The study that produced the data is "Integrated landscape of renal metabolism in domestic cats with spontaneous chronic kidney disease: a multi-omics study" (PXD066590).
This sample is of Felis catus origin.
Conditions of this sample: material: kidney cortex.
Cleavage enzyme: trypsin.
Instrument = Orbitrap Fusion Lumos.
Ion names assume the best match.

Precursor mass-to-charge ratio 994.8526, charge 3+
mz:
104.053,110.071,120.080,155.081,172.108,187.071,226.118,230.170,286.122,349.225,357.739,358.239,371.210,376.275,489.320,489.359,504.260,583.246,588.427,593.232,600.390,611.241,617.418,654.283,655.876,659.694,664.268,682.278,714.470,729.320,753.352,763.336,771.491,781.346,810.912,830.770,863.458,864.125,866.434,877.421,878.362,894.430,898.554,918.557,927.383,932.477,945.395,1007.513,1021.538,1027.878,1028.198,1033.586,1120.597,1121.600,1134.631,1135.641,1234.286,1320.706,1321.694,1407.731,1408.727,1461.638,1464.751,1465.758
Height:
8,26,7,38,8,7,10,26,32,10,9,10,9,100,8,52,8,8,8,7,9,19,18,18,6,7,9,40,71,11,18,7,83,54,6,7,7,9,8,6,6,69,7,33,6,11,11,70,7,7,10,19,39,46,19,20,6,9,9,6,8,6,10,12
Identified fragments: 376.275 -> y1; 771.491 -> y5; 714.470 -> y4; 1007.513 -> b10; 894.430 -> b9; 781.346 -> b8; 489.359 -> y2; 1121.600 -> b11 M+1; 682.278 -> b7; 1120.597 -> b11; 155.081 -> int(PG); 918.557 -> y6; 286.122 -> int(PGM); 110.071 -> immonium H; 230.170 -> whole tag; 1135.641 -> y8 M+1; 1134.631 -> y8; 1033.586 -> y7; 611.241 -> b6; 753.352 -> a8; 654.283 -> a7; 617.418 -> y3; 1465.758 -> y12 M+1; 349.225 -> y4-NH3²⁺; 226.118 -> int(PQ); 1464.751 -> y12; 357.739 -> y4²⁺; 664.268 -> b7-H2O; 600.390 -> y3-NH3; 1320.706 -> y10; 866.434 -> a9; 583.246 -> a6; 1408.727 -> y11 M+1; 104.053 -> immonium M; 504.260 -> b10²⁺; 593.232 -> b6-H2O; 763.336 -> b8-H2O; 187.071 -> int(GE); 120.080 -> immonium F; 1407.731 -> y11
ID: TGEGEHAVLLLPGMLGSGETDFGPQIK(+229.16)
Estimated confidence: near certain
Formula: C129[13C]4H213N32[15N]O42S
Backbone bonds with an ion: 17 of 26
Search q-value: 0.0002
From protein: AB hydrolase-1 domain-containing protein (BPHL, A0ABI7ZMW6)
Residues: 56-82
Organism: Felis catus